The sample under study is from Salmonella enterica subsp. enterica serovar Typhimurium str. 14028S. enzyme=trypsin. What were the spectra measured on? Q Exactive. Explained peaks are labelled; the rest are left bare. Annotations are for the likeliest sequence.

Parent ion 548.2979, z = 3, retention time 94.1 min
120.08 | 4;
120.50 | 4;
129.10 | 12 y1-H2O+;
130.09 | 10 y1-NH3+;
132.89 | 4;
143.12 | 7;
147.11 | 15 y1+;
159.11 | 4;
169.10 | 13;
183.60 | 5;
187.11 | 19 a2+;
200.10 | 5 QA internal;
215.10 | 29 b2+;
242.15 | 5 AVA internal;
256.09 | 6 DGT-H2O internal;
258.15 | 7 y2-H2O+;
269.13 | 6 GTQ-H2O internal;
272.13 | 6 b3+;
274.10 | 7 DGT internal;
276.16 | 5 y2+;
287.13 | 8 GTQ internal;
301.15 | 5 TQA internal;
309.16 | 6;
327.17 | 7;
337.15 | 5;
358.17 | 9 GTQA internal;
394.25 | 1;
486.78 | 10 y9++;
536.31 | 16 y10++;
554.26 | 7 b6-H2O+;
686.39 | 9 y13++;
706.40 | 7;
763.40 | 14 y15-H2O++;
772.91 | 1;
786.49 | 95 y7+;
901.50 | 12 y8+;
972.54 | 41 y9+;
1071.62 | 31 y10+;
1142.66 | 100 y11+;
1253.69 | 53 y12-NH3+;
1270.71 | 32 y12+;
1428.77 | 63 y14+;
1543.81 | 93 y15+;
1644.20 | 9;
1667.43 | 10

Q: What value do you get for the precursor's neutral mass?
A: 1641.872 Da, found by subtracting 1.00728 from the m/z and multiplying the difference by 3.

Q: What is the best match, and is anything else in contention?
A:
- VDGTQAVADVRAALEK, confident, 99%

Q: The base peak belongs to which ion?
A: The identity of the m/z 1142.66 peak is y11+: the last 11 residues (AVADVRAALEK), charge 1+.

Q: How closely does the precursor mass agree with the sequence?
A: The theoretical m/z is 548.2968, which gives an error of +2.0 ppm.